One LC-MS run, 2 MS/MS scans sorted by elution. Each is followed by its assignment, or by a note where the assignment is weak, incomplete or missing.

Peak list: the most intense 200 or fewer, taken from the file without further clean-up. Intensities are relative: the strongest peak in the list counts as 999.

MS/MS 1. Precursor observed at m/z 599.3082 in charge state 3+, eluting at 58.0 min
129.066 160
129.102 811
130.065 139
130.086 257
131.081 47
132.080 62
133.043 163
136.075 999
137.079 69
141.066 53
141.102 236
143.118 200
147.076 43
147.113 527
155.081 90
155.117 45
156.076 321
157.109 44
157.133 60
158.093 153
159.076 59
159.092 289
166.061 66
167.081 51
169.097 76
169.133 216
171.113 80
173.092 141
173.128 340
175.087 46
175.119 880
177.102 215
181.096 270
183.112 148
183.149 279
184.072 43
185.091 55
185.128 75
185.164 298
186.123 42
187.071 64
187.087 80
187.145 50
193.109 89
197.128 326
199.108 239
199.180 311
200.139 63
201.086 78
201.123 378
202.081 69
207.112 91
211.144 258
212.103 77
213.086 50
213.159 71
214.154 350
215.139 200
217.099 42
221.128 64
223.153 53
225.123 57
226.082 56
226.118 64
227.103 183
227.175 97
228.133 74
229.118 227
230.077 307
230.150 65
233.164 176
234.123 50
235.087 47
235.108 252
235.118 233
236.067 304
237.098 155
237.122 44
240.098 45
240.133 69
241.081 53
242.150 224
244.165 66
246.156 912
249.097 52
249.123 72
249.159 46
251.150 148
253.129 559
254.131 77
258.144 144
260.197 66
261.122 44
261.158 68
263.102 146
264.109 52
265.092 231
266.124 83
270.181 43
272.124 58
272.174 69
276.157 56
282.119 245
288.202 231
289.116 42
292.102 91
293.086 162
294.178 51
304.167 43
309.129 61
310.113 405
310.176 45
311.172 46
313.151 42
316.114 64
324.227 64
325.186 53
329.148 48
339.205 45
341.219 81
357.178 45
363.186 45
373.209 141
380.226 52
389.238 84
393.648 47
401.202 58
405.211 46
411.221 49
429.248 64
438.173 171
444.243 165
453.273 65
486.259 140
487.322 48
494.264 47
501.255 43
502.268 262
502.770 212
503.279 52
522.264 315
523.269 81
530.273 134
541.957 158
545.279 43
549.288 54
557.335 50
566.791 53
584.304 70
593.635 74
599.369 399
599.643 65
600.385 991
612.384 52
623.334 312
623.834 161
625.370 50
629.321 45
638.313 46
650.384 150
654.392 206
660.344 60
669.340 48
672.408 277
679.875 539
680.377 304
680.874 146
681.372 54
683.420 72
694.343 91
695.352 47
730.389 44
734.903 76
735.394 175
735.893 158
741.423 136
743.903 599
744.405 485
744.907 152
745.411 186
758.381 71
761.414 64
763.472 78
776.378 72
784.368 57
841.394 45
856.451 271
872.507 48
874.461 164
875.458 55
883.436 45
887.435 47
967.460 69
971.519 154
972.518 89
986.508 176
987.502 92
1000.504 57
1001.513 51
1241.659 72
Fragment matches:
175.119  y(1) +R
246.156  y(2) +A
522.264  y(4) +FE
566.791  y(9)++
623.334  y(10)++ +L
679.875  y(11)++ +L
743.903  y(12)++ +Q
541.957  y(13)+++ +H
310.113  b(2) +[+57.0215]-DH
438.173  b(3) +Q
502.268  b(8)++
157.109  y(1)-H2O
158.093  y(1)-NH3
776.378  y(6)-NH3
734.903  y(12)-H2O++
735.394  y(12)-NH3++
292.102  b(2)-H2O
629.321  b(10)-NH3++
282.119  a(2)
593.635  prec-NH3+++
453.273  internal LLEP
758.381  internal PIRDFE
502.770  b(8)++ isotope
523.269  y(4) isotope
623.834  y(10)++ isotope
680.377  y(11)++ isotope
680.874  y(11)++ 2nd isotope
681.372  y(11)++ 3rd isotope
735.893  y(12)-NH3++ isotope
744.405  y(12)++ isotope
744.907  y(12)++ 2nd isotope
745.411  y(12)++ 3rd isotope
Ranked matches:
1) [+57.0215]-DHQLLEPIRDFEAR (tentative)
2) DH[+57.0215]QLLEPIRDFEAR (doubtful)
Same sequence; the site is what is uncertain.
Precursor neutral mass: 1794.903 Da

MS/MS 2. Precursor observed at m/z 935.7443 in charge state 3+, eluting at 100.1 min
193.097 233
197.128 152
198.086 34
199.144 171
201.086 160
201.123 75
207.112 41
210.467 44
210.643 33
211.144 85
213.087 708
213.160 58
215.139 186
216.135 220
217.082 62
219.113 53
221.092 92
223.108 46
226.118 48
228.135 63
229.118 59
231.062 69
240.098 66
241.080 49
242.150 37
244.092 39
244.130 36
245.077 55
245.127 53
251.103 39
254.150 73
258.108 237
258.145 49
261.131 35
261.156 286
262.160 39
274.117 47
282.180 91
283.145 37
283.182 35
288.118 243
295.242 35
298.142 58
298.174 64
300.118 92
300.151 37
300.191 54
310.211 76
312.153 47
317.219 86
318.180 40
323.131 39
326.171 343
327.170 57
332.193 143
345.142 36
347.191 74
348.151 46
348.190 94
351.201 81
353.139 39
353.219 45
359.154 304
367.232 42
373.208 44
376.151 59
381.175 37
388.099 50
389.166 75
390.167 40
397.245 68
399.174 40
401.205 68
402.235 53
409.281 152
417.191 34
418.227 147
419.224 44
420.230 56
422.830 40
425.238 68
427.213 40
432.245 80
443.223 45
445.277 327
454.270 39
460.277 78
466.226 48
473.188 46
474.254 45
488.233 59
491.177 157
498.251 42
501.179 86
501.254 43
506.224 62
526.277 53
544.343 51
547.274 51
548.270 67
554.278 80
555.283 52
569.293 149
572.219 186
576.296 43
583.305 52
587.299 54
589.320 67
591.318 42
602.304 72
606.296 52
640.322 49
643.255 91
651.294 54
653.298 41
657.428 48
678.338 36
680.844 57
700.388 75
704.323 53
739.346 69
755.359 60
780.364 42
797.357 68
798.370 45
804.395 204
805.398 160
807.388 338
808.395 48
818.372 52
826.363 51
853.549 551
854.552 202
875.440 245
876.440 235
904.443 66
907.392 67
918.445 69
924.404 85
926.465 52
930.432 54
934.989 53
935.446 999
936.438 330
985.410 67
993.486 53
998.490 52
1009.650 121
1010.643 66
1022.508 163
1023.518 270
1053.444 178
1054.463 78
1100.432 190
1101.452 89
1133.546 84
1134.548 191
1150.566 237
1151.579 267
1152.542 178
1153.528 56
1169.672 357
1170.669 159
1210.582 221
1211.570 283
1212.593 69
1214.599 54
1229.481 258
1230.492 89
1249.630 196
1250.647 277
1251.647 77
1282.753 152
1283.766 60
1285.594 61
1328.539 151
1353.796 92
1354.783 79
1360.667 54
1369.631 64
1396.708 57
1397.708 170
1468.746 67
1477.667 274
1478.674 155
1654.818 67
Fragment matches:
261.156  y(2) +KN
348.190  y(3) +S
419.224  y(4) +A
548.270  y(5) +E
924.404  y(8) +NFD
1053.444  y(9) +E
1477.667  y(13)
739.346  y(13)++
282.180  b(3) +APL
353.219  b(4) +A
454.270  b(5) +T
640.322  b(7) +GE
755.359  b(8) +D
985.410  b(10) +DD
1100.432  b(11) +D
1229.481  b(12) +E
1328.539  b(13) +V
244.130  y(2)-NH3
907.392  y(8)-NH3
780.364  y(14)-NH3++
262.160  y(2) isotope
283.182  b(3) isotope
1230.492  b(12) isotope
1478.674  y(13) isotope
Ranked matches:
1) APLATGEDDDDEVPDLVENFDEASKN (fairly confident)
Mods: none
Precursor neutral mass: 2804.211 Da

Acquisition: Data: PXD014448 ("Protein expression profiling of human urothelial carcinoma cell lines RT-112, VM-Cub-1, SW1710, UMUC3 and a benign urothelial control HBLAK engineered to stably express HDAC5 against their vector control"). Organism: Homo sapiens. The study examines how stable lentiviral overexpression of HDAC5 changes the proteome of four urothelial carcinoma cell lines (RT112, VM-Cub-1, SW1710, UM-UC-3), each compared with its vector-only control. A benign immortalized urothelial cell line (HBLAK) with vector only was included as a non-cancerous reference. The sample: strain: RT-112; material: cultured cells; genotype: HDAC5 overexpression (lentiviral); health: urothelial carcinoma; medium: DMEM GlutaMAX with 10% fetal calf serum. Peptides were generated by digestion with trypsin. Instrument used: Q Exactive. Fragmentation used: HCD.